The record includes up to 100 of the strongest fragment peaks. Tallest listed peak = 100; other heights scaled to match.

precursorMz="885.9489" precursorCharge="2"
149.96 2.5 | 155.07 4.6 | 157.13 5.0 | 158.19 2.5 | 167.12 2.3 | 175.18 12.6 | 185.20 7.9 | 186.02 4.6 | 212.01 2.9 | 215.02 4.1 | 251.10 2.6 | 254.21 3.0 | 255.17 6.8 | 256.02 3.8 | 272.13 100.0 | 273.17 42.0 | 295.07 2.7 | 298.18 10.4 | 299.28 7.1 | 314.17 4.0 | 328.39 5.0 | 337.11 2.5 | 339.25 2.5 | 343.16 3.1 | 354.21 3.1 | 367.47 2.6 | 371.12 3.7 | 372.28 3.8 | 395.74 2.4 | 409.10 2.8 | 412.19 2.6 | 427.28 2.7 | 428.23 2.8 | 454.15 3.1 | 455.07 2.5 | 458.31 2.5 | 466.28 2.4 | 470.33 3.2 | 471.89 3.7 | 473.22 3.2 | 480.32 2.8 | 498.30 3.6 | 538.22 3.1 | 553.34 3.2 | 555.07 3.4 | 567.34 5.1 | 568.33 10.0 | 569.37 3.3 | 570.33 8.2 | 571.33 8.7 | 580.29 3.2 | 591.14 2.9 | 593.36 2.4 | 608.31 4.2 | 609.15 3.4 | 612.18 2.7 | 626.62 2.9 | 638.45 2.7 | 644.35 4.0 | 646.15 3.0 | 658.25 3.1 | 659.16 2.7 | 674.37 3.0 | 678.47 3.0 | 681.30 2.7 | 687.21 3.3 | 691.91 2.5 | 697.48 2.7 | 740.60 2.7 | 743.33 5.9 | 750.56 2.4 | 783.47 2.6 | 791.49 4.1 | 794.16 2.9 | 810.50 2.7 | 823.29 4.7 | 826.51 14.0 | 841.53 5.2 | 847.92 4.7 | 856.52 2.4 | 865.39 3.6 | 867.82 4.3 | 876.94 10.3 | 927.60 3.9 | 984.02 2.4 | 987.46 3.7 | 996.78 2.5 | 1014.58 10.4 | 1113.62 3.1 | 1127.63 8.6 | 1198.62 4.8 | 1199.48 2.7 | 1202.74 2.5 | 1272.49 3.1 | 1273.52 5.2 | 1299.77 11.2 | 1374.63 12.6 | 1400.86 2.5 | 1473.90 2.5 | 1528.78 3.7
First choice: QNQTTAISTPASSEISK[+8.0142]
Conf.: confident, 99%
Modified residues: a heavy SILAC label on K17
Elemental formula: C66[13C]6H123N19[15N]2O30
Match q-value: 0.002
Neutral mass: 1769.883 Da
Peak labels:
155.07  y1+
343.16  a3+
354.21  b3-NH3+
371.12  b3+
454.15  b4-H2O+
466.28  y4-H2O+
553.34  y5-H2O+
571.33  y5+
644.35  b6+
826.51  y8+
876.94  prec-H2O++
1014.58  y10+
1113.62  b11+
1127.63  y11+
1198.62  y12+
1199.48  y12+ isotope
1299.77  y13+
1400.86  y14+
1528.78  y15+

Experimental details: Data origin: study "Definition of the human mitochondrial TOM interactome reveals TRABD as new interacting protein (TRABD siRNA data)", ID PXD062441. The sample derives from Homo sapiens. Conditions of this sample: strain: HEK293 Flp-In T-REx; material: whole cell lysate; medium: SILAC DMEM high glucose with 10% dialyzed FBS; time: 72 h after siRNA transfection; silac mix: TRABD siRNA versus non-targeting siRNA. enzyme=trypsin. Acquisition details: instrument Orbitrap Ascend, fragmentation HCD. Fragment m/z values are accurate only to about 0.5.